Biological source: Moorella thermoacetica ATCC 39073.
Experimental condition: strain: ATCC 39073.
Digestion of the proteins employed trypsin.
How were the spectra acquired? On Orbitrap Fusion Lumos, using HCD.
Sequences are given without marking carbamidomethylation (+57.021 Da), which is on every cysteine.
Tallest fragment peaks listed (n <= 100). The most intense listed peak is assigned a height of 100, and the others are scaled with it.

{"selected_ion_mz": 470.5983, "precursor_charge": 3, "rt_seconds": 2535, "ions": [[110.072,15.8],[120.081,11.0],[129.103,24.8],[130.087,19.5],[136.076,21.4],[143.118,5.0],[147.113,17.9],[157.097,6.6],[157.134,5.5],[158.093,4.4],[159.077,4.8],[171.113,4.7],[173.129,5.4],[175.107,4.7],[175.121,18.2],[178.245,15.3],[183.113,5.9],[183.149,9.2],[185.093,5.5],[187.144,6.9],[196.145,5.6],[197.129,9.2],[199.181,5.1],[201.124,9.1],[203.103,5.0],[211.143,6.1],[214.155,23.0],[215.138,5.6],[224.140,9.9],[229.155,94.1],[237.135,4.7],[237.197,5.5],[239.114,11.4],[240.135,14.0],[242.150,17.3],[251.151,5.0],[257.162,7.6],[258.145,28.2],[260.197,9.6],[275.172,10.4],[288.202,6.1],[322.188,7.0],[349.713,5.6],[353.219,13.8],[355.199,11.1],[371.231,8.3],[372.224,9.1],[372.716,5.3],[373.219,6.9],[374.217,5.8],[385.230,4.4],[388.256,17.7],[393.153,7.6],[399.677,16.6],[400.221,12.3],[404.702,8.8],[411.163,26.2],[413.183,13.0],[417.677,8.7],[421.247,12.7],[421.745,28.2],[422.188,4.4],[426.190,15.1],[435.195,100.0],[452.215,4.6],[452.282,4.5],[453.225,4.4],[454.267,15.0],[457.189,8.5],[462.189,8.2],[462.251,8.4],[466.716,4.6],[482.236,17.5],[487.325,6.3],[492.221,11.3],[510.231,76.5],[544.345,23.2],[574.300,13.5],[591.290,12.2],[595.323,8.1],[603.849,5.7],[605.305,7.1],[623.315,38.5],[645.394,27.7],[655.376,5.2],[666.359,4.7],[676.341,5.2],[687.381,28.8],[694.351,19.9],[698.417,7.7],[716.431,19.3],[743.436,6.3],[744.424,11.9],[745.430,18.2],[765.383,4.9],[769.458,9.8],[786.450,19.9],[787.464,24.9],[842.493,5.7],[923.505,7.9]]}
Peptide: HTGDVLAATGVLQK
Estimated confidence: 99%
Modifications: none; Calculated monoisotopic mass: 1408.7674 Da; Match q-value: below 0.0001; Residues whose order the peaks leave open: H1-T2, G3-D4
Ion assignments:
imm. H: 110.072
y(1)-H2O: 129.103
y(1)-NH3: 130.087
y(1): 147.113
b(2): 239.114
y(2)-H2O: 257.162
y(2)-NH3: 258.145
y(2): 275.172
y(7)-H2O++: 349.713
y(3)-NH3: 371.231
y(8)-H2O++: 385.230
y(3): 388.256
b(4)-H2O: 393.153
b(4): 411.163
b(10)-H2O++: 453.225
a(5): 482.236
y(4): 487.325
b(5)-H2O: 492.221
b(5): 510.231
y(5): 544.345
a(6): 595.323
b(6)-H2O: 605.305
b(6): 623.315
y(6): 645.394
a(7): 666.359
b(7)-H2O: 676.341
b(7): 694.351
y(7)-H2O: 698.417
y(7): 716.431
b(8): 765.383
y(8)-H2O: 769.458
y(8): 787.464
Apparently also in the isolation window: TTVALHVIAEAQR, charge 3, m/z 470.27; its peaks: b(2) 203.103, y(3) 374.217, y(6) 687.381, y(7) 786.450, y(8) 923.505